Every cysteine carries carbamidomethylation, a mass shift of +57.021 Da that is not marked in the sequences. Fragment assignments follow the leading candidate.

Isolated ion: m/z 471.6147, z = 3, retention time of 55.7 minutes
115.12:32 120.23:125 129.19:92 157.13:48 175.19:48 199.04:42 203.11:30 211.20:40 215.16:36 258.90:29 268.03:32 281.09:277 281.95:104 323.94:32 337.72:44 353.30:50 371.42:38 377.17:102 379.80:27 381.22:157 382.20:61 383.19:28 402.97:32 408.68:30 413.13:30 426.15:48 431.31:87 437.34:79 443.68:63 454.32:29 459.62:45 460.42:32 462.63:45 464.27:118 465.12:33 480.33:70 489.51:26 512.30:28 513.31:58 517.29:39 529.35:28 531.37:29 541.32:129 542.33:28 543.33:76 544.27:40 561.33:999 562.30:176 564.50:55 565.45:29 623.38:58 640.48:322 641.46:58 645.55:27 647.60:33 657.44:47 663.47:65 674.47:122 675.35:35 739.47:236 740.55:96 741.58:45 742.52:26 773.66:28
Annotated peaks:
ion	m/z
y(5)	561.33
b(6)	640.48
y(5)(2+)	281.09
b(7)	739.47
y(5) iso1	562.30
b(5)	541.32
y(6)	674.47
y(4)	464.27
y(3)	377.17
b(7) iso1	740.55
y(5)-H2O	543.33
b(6) iso1	641.46
y(1)	175.19
y(1)-H2O	157.13
y(6)(2+)	337.72
y(6) iso1	675.35
y(4) iso1	465.12
b(5) iso1	542.33
Putative IDs:
  KMPLAVVLPSTTR	high
Mods: none; Elemental formula: C63H113N17O17S; Monoisotopic mass: 1411.8221 Da; Error: +0.1 ppm; Matched intensity: 57%; Stretches of unproven order: K1-A5

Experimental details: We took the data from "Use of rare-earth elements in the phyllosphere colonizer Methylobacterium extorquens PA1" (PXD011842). organism=Methylorubrum extorquens PA1. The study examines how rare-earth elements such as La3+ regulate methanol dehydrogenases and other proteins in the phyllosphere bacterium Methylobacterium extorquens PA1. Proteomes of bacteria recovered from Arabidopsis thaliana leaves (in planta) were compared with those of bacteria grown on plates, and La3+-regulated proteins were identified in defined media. Sample conditions: strain: PA1; material: bacterial cells; setting: in planta (Arabidopsis thaliana phyllosphere). The protein sample was treated with trypsin for digestion. Mass spectrometer Orbitrap Fusion, fragmentation HCD. Fragment tolerance: 0.5 m/z.